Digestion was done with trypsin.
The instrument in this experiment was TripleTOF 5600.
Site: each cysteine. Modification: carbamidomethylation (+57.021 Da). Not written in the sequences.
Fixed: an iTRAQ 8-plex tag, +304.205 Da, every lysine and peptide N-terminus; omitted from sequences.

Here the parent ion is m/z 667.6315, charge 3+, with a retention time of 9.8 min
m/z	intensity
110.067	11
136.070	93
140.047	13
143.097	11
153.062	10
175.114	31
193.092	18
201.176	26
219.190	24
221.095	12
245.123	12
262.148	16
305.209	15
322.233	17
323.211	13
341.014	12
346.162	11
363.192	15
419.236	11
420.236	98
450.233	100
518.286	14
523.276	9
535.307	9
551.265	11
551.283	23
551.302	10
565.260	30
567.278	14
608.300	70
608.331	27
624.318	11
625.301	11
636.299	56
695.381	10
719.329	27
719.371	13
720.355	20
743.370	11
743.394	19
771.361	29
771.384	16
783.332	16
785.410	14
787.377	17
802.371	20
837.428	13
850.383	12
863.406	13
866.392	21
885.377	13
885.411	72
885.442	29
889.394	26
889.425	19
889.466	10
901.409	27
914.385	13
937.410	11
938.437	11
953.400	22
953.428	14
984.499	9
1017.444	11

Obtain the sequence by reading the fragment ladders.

The precursor at m/z 667.6315 with charge 3+ has a neutral mass of 1999.873 Da.

Beginning at water plus a proton (19.018), read the y ions from the C-terminus:
y2 262.148: +243.130 = maybe R + S; order not shown
y3 363.192: +101.044 = T
y4 450.233: +87.041 = S
y5 565.260: +115.027 = D
y6 636.299: +71.039 = A
y7 783.332: +147.033 = M(+15.99)
How far from the last y ion to MH+? 1217.55 = an unassigned stretch

The b ladder begins at 1.007 (a proton) and is read from the N-terminus:
b1 420.236: +419.229 = D with the terminal +304.21
b2 551.283: +131.047 = M
b3 608.300: +57.017 = G
b4 771.361: +163.061 = Y
b5 885.411: +114.050 = N

The complement of y 783.332 lies 333.14 from b 885.411: maybe F + W; order not shown

These singly charged ions give only part of the sequence: DMGYN{333.14}M(ox)ADST{243.130}.

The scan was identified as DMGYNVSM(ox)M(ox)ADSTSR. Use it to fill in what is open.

Gap 333.14 -> VSM(ox) (333.136)
Gap 243.130 -> SR (243.133)
Calculated mass 1999.859 Da; observed 1999.873 Da.

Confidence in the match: 0.99
Assignments:
450.233 → y4
420.236 → b1
885.411 → b5
608.300 → b3
636.299 → y6
565.260 → y5
771.361 → b4
719.329 → y7-64
551.283 → b2
953.400 → y9-64
783.332 → y7
262.148 → y2
363.192 → y3
245.123 → y2-17
743.370 → a4
523.276 → a2